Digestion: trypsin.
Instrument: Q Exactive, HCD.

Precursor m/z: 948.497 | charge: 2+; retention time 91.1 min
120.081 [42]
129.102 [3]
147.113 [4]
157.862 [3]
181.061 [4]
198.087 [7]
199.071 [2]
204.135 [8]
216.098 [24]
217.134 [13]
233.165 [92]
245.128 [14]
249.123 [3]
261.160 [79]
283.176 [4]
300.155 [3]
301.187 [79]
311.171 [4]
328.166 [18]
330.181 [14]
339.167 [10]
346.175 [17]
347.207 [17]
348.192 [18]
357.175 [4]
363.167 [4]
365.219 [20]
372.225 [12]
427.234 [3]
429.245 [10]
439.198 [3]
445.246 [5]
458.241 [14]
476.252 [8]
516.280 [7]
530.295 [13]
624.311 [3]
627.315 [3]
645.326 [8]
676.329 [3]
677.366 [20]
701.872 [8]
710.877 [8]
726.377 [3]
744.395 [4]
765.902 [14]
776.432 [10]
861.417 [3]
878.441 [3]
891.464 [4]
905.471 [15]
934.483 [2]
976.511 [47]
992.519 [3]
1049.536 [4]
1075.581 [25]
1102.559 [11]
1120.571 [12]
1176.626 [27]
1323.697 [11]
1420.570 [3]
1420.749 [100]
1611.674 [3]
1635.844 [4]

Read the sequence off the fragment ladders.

Taking the precursor at m/z 948.497 with its charge of 2+, we get a neutral mass of 1894.979 Da.

y ladder, read from the C-terminal end, beginning with water plus a proton (19.018):
y1 147.113: +128.095 = K
y2 204.135: +57.022 = G
y3 301.187: +97.052 = P
y4 372.225: +71.038 = A
y5 429.245: +57.020 = G
y6 530.295: +101.050 = T
y7 677.366: +147.071 = F
y8 776.432: +99.066 = V
y9 905.471: +129.039 = E
y10 976.511: +71.040 = A
y11 1075.581: +99.070 = V
y12 1176.626: +101.045 = T
y13 1323.697: +147.071 = F
y14 1420.749: +97.052 = P
y16 1635.844: +215.095 = a mass that would fit N + T, or Q + S
MH+ exceeds the last y ion by 260.14, corresponding to a mass that would fit F + L/I

Start at 1.007 (a proton) and follow the b series from the N-terminus:
b2 261.160: +260.153 = a mass that would fit F + L/I
b3 348.192: +87.032 = S
b4 476.252: +128.060 = Q
b? 1120.571: +644.319 = residues not identified by this step

What the steps support is [gap 260.153]SQPFTVAEVFTGAPGK; they leave the rest open.

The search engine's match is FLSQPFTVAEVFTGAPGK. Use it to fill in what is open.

FL weighs 260.152, for the gap of 260.153.
Calculated mass 1894.983 Da; observed 1894.979 Da.

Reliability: very strong
Assigned peaks: immonium F at 120.081 | y1-H2O at 129.102 | y1 at 147.113 | int. SQ-H2O at 198.087 | y2 at 204.135 | int. SQ at 216.098 | int. PF-CO at 217.134 | a2 at 233.165 | int. PF at 245.128 | int. FT at 249.123 | b2 at 261.160 | y3-H2O at 283.176 | int. VAE at 300.155 | y3 at 301.187 | int. PFT-H2O at 328.166 | b3-H2O at 330.181 | int. PFT at 346.175 | b3 at 348.192 | y4 at 372.225 | y5 at 429.245 | int. PFTV at 445.246 | b4-H2O at 458.241 | b4 at 476.252 | int. PFTVA at 516.280 | y6 at 530.295 | int. PFTVAE at 645.326 | y7 at 677.366 | y14-H2O++ at 701.872 | y14++ at 710.877 | y15-H2O++ at 765.902 | y8 at 776.432 | y9 at 905.471 | y10 at 976.511 | y11 at 1075.581 | b10-H2O at 1102.559 | b10 at 1120.571 | y12 at 1176.626 | y13 at 1323.697 | y14 at 1420.749 | y16 at 1635.844